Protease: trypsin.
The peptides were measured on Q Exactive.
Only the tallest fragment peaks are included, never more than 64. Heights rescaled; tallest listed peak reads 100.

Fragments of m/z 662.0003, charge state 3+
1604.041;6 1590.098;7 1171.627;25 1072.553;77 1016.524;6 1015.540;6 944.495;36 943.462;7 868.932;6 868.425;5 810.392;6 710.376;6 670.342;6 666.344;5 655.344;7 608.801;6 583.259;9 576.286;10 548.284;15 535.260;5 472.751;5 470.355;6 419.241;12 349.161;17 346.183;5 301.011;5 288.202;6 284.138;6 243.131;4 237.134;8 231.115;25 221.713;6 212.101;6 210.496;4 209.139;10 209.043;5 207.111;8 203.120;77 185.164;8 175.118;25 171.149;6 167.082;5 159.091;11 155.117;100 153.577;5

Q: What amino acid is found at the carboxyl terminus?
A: Arginine (R)

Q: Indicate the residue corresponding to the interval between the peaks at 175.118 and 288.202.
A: gap=113.084; residue=leucine or isoleucine (L/I); residue mass=113.084

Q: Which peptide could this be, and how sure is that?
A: VMFSPNHVGAPWLEMIR
Certainty: 0.99

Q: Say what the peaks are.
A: [(159.091, "W immonium"), (175.118, "y1"), (203.120, "a2"), (209.139, "HV-CO internal"), (212.101, "PN internal"), (231.115, "b2"), (237.134, "HV internal"), (243.131, "LE internal"), (284.138, "PW internal"), (288.202, "y2"), (349.161, "PNH internal"), (419.241, "y3"), (472.751, "y7^2"), (548.284, "y4"), (576.286, "PNHVGA internal"), (868.425, "y15-H2O^2"), (868.932, "y15-NH3^2"), (944.495, "y7"), (1015.540, "y8"), (1072.553, "y9"), (1171.627, "y10")]

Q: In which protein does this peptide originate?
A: Plastocyanin-like domain-containing protein (NITMOv2_3660, A0A0K2GHG0), residues 686 to 702.

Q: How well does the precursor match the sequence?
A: Calculation gives m/z 662.0026, hence an error of -3.4 ppm.

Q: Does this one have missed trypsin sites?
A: No missed cleavages.